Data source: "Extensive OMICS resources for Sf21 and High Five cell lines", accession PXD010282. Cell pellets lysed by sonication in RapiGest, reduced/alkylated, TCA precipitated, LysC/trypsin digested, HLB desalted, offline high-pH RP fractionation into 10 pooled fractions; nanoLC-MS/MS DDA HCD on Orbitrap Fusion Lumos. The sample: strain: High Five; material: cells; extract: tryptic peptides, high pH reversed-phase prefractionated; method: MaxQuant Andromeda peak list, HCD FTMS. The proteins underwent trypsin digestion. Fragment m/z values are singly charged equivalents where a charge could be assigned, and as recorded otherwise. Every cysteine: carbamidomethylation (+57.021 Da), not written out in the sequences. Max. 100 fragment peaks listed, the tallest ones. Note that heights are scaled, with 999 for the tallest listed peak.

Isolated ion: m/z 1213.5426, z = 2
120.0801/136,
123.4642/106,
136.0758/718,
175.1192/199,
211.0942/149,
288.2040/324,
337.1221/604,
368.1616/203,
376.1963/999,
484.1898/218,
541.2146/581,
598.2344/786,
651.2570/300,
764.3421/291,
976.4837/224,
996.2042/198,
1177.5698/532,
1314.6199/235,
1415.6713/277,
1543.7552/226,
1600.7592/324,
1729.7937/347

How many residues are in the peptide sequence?
23 residues long.

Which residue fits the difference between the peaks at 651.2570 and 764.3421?
Between the peaks lies a gap of 113.0851, matching leucine or isoleucine (L/I), for which the residue mass is 113.0841.

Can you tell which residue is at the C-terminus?
R (arginine).

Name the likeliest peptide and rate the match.
1. (+42.01)-MYFGGVEGGATHSNLVICDGSGR, firm, 99%

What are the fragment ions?
376.1963 [y4], 598.2344 [b5], 136.0758 [imm Y], 337.1221 [b2], 541.2146 [b4], 1177.5698 [y11], 1729.7937 [y17], 1600.7592 [y16], 651.2570 [y6], 764.3421 [y7], 1415.6713 [y13], 1314.6199 [y12], 1543.7552 [y15], 976.4837 [y9], 484.1898 [b3], 368.1616 [int. YFG], 175.1192 [y1], 120.0801 [imm F]

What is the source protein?
N-acetyl-D-glucosamine kinase (LOC113495493, A0A7E5VPI1, Trichoplusia ni), residues 1 to 23.

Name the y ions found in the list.
y1, y4, y6, y7, y9, y11, y12, y13, y15, y16 and y17.

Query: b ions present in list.
b2, b3, b4 and b5.

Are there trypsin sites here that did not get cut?
Missed cleavages: none.